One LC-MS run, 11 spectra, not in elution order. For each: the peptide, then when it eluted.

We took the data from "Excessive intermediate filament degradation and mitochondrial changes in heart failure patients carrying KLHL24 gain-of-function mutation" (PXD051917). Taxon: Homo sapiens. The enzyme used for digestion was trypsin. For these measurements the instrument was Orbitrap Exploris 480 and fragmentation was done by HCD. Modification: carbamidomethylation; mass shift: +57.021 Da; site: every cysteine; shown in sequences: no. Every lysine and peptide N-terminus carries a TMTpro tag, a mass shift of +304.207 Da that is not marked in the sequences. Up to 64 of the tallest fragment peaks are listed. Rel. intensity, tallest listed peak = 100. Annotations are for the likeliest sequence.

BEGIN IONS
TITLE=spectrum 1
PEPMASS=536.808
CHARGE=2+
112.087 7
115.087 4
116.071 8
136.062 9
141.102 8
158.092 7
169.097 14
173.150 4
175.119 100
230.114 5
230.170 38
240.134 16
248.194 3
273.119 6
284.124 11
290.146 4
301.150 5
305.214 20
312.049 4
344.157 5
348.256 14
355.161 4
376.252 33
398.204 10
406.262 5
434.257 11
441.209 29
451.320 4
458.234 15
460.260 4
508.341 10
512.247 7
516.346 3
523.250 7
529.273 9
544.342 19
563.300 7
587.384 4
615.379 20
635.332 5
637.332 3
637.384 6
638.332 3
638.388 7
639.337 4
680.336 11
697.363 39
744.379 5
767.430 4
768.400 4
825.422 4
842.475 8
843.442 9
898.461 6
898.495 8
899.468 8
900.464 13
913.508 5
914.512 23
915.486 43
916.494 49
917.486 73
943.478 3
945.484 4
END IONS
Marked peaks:
m/z 175.12: y1 +R
m/z 290.15: y2 +D
m/z 458.23: y4 +PA
m/z 529.27: y5 +A
m/z 697.36: y7 +PA
m/z 376.25: b1 +A
m/z 544.34: b3 +PA
m/z 615.38: b4 +A
m/z 898.50: b7 +PAD
m/z 158.09: y1-NH3
m/z 273.12: y2-NH3
m/z 344.16: y3-NH3
m/z 441.21: y4-NH3
m/z 512.25: y5-NH3
m/z 680.34: y7-NH3
m/z 348.26: a1
m/z 516.35: a3
m/z 587.38: a4
m/z 240.13: internal PAA
m/z 284.12: internal PAD
m/z 355.16: internal APAD
m/z 523.25: internal PAAPAD
m/z 112.09: imm(R-NH3)
m/z 305.21: intact tag
Call: APAAPADR
Assignment confidence: very strong
Competing matches: none
tR = 46.8 min

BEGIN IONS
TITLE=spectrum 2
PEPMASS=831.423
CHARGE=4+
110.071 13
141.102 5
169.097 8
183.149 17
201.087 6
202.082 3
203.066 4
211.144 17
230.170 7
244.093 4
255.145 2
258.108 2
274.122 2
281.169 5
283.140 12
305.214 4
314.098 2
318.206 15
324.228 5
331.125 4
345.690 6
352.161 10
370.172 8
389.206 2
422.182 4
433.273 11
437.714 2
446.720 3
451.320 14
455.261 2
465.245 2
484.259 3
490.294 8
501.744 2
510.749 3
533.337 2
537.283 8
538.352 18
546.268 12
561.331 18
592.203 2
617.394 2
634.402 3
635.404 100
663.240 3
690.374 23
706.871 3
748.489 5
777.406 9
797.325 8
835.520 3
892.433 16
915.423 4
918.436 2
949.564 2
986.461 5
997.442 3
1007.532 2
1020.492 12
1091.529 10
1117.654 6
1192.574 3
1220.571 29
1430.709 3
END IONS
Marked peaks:
m/z 451.32: y1 +K
m/z 538.35: y2 +S
m/z 635.40: y3 +P
m/z 318.21: y3++
m/z 748.49: y4 +L
m/z 835.52: y5 +S
m/z 949.56: y6 +N
m/z 1117.65: y8 +PA
m/z 433.27: b1 +Q
m/z 490.29: b2 +G
m/z 561.33: b3 +A
m/z 690.37: b4 +E
m/z 777.41: b5 +S
m/z 892.43: b6 +D
m/z 1020.49: b7 +Q
m/z 1091.53: b8 +A
m/z 1220.57: b9 +E
m/z 1430.71: b11 +PI
m/z 617.39: y3-H2O
m/z 533.34: a3
m/z 1192.57: a9
m/z 141.10: internal AP-CO
m/z 169.10: internal AP
m/z 183.15: internal PI-CO
m/z 201.09: internal AE
m/z 202.08: internal NS
m/z 203.07: internal SD
m/z 211.14: internal PI
m/z 244.09: internal DQ
m/z 258.11: internal GAE
m/z 274.12: internal IC
m/z 283.14: internal PAN
m/z 324.23: internal PII
m/z 331.13: internal SDQ
m/z 370.17: internal PANS
m/z 484.26: internal PIIC
m/z 305.21: intact tag
Call: QGAESDQAEPIICSSGAEAPANSLPSK
Assignment confidence: very strong
Competing matches: none
tR = 89.8 min

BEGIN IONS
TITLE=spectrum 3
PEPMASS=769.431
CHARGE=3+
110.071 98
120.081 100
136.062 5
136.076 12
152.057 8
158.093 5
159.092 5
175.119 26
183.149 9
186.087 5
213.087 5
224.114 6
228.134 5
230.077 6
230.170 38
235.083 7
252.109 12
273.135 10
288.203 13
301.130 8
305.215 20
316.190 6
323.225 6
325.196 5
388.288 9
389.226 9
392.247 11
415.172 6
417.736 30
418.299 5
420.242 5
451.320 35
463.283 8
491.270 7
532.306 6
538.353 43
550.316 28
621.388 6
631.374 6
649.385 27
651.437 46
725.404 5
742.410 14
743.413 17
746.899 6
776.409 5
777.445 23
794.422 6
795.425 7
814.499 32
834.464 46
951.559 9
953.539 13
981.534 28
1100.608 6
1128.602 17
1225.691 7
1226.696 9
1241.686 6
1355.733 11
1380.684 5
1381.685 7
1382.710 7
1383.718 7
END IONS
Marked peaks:
m/z 451.32: y1 +K
m/z 538.35: y2 +S
m/z 651.44: y3 +L
m/z 814.50: y4 +Y
m/z 951.56: y5 +H
m/z 392.25: b1 +S
m/z 463.28: b2 +A
m/z 550.32: b3 +S
m/z 649.39: b4 +V
m/z 777.45: b5 +Q
m/z 834.46: b6 +G
m/z 981.53: b7 +F
m/z 1128.60: b8 +F
m/z 1241.69: b9 +L
m/z 1355.73: b10 +N
m/z 746.90: b11++ +H
m/z 532.31: b3-H2O
m/z 631.37: b4-H2O
m/z 621.39: a4
m/z 953.54: a7
m/z 1100.61: a8
m/z 158.09: internal QG-CO
m/z 186.09: internal QG
m/z 224.11: internal NH-CO
m/z 228.13: internal VQ
m/z 252.11: internal NH
m/z 273.14: internal HY-CO
m/z 301.13: internal HY
m/z 415.17: internal NHY
m/z 110.07: imm(H)
m/z 120.08: imm(F)
m/z 136.08: imm(Y)
m/z 305.22: intact tag
Call: SASVQGFFLNHYLSK
Assignment confidence: very strong
Competing matches: none
tR = 111.2 min

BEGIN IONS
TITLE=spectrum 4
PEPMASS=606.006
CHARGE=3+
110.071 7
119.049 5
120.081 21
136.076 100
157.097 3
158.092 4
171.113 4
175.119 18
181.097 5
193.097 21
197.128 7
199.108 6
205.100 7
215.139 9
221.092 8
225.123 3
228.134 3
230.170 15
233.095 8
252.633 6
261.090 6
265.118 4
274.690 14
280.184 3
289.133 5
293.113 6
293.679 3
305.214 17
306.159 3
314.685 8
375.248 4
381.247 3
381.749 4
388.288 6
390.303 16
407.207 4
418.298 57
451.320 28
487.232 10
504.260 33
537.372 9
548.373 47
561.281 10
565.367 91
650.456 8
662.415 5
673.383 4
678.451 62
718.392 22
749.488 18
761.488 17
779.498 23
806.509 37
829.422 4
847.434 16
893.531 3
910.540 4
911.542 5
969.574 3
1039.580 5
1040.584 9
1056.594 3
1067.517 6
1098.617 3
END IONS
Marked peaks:
m/z 175.12: y1 +R
m/z 306.16: y2 +M
m/z 407.21: y3 +T
m/z 504.26: y4 +P
m/z 252.63: y4++
m/z 718.39: y6 +LT
m/z 847.43: y7 +E
m/z 1067.52: y9 +GY
m/z 418.30: b1 +L
m/z 565.37: b2 +F
m/z 678.45: b3 +L
m/z 749.49: b4 +A
m/z 806.51: b5 +G
m/z 969.57: b6 +Y
m/z 1098.62: b7 +E
m/z 158.09: y1-NH3
m/z 289.13: y2-NH3
m/z 487.23: y4-NH3
m/z 829.42: y7-H2O
m/z 390.30: a1
m/z 537.37: a2
m/z 650.46: a3
m/z 171.11: internal TP-CO
m/z 181.10: internal TP-H2O
m/z 193.10: internal GY-CO
m/z 197.13: internal LT-H2O
m/z 199.11: internal TP
m/z 205.10: internal TM-CO
m/z 215.14: internal LT
m/z 221.09: internal GY
m/z 233.10: internal TM
m/z 265.12: internal YE-CO
m/z 293.11: internal YE
m/z 120.08: imm(F)
m/z 136.08: imm(Y)
m/z 305.21: intact tag
Call: LFLAGYELTPTMR
Assignment confidence: very strong
Competing matches: none
Probably co-isolated: LFLTMEINPK (3+), giving y1 451.32, y2 548.37, y3 662.42, b4 779.50, b5 910.54, b6 1039.58
tR = 124.4 min

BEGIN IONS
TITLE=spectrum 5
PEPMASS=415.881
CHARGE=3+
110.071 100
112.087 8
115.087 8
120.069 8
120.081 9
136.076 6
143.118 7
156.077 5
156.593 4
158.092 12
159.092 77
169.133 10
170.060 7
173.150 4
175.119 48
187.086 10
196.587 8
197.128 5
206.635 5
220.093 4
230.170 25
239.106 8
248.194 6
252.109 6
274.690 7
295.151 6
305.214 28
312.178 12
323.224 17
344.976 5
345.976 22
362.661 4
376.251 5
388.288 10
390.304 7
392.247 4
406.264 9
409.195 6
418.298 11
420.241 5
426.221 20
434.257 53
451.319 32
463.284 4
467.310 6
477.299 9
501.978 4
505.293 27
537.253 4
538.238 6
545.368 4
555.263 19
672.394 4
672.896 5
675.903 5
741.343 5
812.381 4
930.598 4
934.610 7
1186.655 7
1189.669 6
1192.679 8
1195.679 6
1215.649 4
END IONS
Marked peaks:
m/z 175.12: y1 +R
m/z 312.18: y2 +H
m/z 156.59: y2++
m/z 426.22: y3 +N
m/z 555.26: y4 +E
m/z 741.34: y5 +W
m/z 812.38: y6 +A
m/z 434.26: b1 +E
m/z 505.29: b2 +A
m/z 158.09: y1-NH3
m/z 295.15: y2-NH3
m/z 409.20: y3-NH3
m/z 537.25: y4-H2O
m/z 538.24: y4-NH3
m/z 362.66: y5-NH3++
m/z 406.26: a1
m/z 477.30: a2
m/z 252.11: internal NH
m/z 110.07: imm(H)
m/z 112.09: imm(R-NH3)
m/z 159.09: imm(W)
m/z 305.21: intact tag
Call: EAWENHR
Assignment confidence: very strong
Competing matches: none
tR = 48.9 min

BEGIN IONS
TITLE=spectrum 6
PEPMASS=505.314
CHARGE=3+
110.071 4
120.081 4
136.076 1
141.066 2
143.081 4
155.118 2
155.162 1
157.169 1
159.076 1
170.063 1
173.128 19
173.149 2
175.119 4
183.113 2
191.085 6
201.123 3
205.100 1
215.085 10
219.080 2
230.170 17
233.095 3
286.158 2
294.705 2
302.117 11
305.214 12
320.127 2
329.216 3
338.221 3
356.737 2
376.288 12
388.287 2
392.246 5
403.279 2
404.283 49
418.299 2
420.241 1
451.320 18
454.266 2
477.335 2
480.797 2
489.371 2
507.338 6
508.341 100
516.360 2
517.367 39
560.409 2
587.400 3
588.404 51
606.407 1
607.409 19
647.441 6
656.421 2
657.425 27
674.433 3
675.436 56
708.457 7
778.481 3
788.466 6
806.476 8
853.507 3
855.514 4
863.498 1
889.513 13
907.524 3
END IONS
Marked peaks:
m/z 451.32: y1 +K
m/z 508.34: y2 +G
m/z 607.41: y3 +V
m/z 708.46: y4 +T
m/z 404.28: b1 +V
m/z 517.37: b2 +I
m/z 588.40: b3 +A
m/z 675.44: b4 +S
m/z 806.48: b5 +M
m/z 907.52: b6 +T
m/z 657.43: b4-H2O
m/z 788.47: b5-H2O
m/z 889.51: b6-H2O
m/z 376.29: a1
m/z 489.37: a2
m/z 560.41: a3
m/z 647.44: a4
m/z 778.48: a5
m/z 141.07: internal AS-H2O
m/z 159.08: internal AS
m/z 173.13: internal TV-CO
m/z 183.11: internal TV-H2O
m/z 191.09: internal SM-CO
m/z 201.12: internal TV
m/z 205.10: internal MT-CO
m/z 215.09: internal MT-H2O
m/z 219.08: internal SM
m/z 233.10: internal MT
m/z 302.12: internal SMT-H2O
m/z 320.13: internal SMT
m/z 305.21: intact tag
Call: VIASMTVGK
Assignment confidence: very strong
Competing matches: none
tR = 95.0 min

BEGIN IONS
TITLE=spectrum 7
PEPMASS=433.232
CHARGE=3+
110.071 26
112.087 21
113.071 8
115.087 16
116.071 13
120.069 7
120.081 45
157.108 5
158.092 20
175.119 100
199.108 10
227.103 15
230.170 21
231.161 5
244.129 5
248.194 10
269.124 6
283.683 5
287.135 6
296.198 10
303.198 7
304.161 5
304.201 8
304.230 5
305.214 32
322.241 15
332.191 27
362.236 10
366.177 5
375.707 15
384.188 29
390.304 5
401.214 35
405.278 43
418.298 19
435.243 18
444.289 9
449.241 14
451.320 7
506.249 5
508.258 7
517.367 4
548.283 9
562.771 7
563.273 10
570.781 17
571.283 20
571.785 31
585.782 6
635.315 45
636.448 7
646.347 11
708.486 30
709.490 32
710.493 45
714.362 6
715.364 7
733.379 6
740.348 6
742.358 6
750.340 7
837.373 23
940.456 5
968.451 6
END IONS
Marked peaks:
m/z 175.12: y1 +R
m/z 304.16: y2 +E
m/z 401.21: y3 +P
m/z 548.28: y4 +F
m/z 635.32: y5 +S
m/z 750.34: y6 +D
m/z 837.37: y7 +S
m/z 231.16: b1++ +R
m/z 332.19: b3++ +SD
m/z 375.71: b4++ +S
m/z 449.24: b5++ +F
m/z 157.11: y1-H2O
m/z 158.09: y1-NH3
m/z 287.14: y2-NH3
m/z 384.19: y3-NH3
m/z 646.35: b3-NH3
m/z 733.38: b4-NH3
m/z 112.09: imm(R-NH3)
m/z 120.08: imm(F)
m/z 305.21: intact tag
Call: RSDSFPER
Assignment confidence: very strong
Competing matches: none
tR = 47.4 min

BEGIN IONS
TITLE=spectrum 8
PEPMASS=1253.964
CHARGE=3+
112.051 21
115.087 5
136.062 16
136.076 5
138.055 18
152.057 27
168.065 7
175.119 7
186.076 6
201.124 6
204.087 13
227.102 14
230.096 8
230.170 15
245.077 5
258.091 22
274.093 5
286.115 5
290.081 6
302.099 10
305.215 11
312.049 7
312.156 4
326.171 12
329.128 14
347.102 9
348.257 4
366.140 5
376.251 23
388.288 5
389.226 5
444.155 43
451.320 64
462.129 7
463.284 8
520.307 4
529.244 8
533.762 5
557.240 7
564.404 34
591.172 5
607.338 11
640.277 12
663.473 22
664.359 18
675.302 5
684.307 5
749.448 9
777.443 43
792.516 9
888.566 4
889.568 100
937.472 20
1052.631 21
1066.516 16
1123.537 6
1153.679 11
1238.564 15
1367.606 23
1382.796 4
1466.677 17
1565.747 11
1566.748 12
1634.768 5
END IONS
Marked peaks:
m/z 451.32: y1 +K
m/z 564.40: y2 +I
m/z 663.47: y3 +V
m/z 792.52: y4 +E
m/z 889.57: y5 +P
m/z 1052.63: y6 +Y
m/z 1153.68: y7 +T
m/z 376.25: b1 +A
m/z 463.28: b2 +S
m/z 520.31: b3 +G
m/z 607.34: b4 +S
m/z 664.36: b5 +G
m/z 777.44: b6 +L
m/z 937.47: b7 +C
m/z 1066.52: b8 +E
m/z 1123.54: b9 +G
m/z 1238.56: b10 +D
m/z 1367.61: b11 +E
m/z 1466.68: b12 +V
m/z 1565.75: b13 +V
m/z 1634.77: b14-H2O
m/z 348.26: a1
m/z 749.45: a6
m/z 201.12: internal SI
m/z 227.10: internal PE
m/z 230.10: internal PC-CO
m/z 245.08: internal DE
m/z 258.09: internal PC
m/z 286.12: internal NGN
m/z 290.08: internal CE
m/z 302.10: internal EGD
m/z 326.17: internal PEV
m/z 329.13: internal PCA
m/z 347.10: internal CEG
m/z 444.16: internal PCAD
m/z 462.13: internal CEGD
m/z 557.24: internal PCADL
m/z 136.08: imm(Y)
m/z 305.22: intact tag
m/z 1566.75: b13 M+1
Call: ASGSGLCEGDEVVSINGNPCADLTYPEVIK
Assignment confidence: very strong
Competing matches: none
tR = 113.3 min

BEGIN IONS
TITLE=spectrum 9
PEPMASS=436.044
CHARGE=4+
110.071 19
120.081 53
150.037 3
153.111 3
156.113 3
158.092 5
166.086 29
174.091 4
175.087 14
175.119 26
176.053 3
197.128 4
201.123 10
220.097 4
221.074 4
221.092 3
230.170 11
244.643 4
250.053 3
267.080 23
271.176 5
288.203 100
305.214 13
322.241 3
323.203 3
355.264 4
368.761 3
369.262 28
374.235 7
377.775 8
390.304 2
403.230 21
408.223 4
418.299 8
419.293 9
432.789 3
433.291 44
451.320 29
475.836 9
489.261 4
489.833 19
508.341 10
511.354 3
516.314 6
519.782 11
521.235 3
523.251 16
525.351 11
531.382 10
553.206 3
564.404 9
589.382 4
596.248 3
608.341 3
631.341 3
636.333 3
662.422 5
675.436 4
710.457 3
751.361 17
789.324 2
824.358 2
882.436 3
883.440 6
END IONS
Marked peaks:
m/z 451.32: y1 +K
m/z 564.40: y2 +I
m/z 369.26: b1++ +K
m/z 433.29: b2++ +Q
m/z 489.83: b3++ +L
m/z 525.35: b4++ +A
m/z 589.38: b5++ +Q
m/z 675.44: y3-NH3
m/z 305.21: intact tag
Call: KQLAQIK
Assignment confidence: strong
Competing matches: KQIAQIK, very weak
tR = 77.9 min

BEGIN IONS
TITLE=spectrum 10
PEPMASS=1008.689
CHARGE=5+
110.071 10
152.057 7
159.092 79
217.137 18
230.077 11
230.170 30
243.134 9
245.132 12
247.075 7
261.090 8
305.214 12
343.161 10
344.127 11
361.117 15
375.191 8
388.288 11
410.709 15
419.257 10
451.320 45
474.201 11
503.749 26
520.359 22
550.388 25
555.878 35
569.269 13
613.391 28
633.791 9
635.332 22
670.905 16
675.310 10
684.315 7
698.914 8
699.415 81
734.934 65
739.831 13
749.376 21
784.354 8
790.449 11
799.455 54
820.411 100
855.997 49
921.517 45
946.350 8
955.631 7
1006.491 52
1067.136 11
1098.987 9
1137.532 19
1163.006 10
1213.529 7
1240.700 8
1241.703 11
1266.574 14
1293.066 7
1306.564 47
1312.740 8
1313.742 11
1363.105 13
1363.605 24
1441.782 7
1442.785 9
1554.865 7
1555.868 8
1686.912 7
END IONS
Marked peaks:
m/z 451.32: y1 +K
m/z 550.39: y2 +V
m/z 520.36: y4++ +GK
m/z 555.88: y5++ +A
m/z 613.39: y6++ +D
m/z 670.91: y7++ +D
m/z 699.42: y8++ +G
m/z 734.93: y9++ +A
m/z 799.46: y10++ +E
m/z 856.00: y11++ +L
m/z 921.52: y12++ +M
m/z 419.26: b1 +N
m/z 635.33: b3 +TD
m/z 749.38: b4 +N
m/z 820.41: b5 +A
m/z 1006.49: b6 +W
m/z 1137.53: b7 +M
m/z 1266.57: b8 +E
m/z 1163.01: b17++
m/z 1213.53: b18++ +T
m/z 1306.56: b20++ +GE
m/z 1363.11: b21++ +I
m/z 790.45: y10-H2O++
m/z 217.14: internal IM-CO
m/z 230.08: internal DN
m/z 243.13: internal EI
m/z 245.13: internal IM
m/z 247.08: internal MD
m/z 261.09: internal ME
m/z 343.16: internal DNL
m/z 361.12: internal MDN
m/z 474.20: internal IMDN
m/z 110.07: imm(H)
m/z 159.09: imm(W)
m/z 305.21: intact tag
m/z 1363.61: b21++ M+1
Call: NTDNAWMETEAVNYHDETGEIMDNLMLEAGDDAGKVK
Assignment confidence: very strong
Competing matches: none
tR = 127.1 min

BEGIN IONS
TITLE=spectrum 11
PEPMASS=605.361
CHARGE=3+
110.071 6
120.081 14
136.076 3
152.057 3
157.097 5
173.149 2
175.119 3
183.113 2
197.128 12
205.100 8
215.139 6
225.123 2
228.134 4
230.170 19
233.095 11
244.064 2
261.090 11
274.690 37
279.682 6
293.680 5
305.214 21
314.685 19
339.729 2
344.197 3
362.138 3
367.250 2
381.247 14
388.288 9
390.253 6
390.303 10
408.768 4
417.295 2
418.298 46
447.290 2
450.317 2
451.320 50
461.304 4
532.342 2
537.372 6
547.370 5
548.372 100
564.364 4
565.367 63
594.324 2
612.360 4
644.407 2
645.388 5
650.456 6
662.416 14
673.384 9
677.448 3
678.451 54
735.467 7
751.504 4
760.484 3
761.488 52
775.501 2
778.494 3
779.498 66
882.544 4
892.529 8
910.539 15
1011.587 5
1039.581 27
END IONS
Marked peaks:
m/z 451.32: y1 +K
m/z 548.37: y2 +P
m/z 274.69: y2++
m/z 662.42: y3 +N
m/z 775.50: y4 +I
m/z 418.30: b1 +L
m/z 565.37: b2 +F
m/z 678.45: b3 +L
m/z 779.50: b4 +T
m/z 910.54: b5 +M
m/z 1039.58: b6 +E
m/z 644.41: y3-H2O
m/z 645.39: y3-NH3
m/z 761.49: b4-H2O
m/z 892.53: b5-H2O
m/z 390.30: a1
m/z 537.37: a2
m/z 650.46: a3
m/z 751.50: a4
m/z 882.54: a5
m/z 1011.59: a6
m/z 197.13: internal LT-H2O
m/z 205.10: internal TM-CO
m/z 215.14: internal LT
m/z 228.13: internal IN
m/z 233.10: internal TM
m/z 261.09: internal ME
m/z 362.14: internal TME
m/z 120.08: imm(F)
m/z 305.21: intact tag
Call: LFLTMEINPK
Assignment confidence: very strong
Competing matches: none
tR = 124.1 min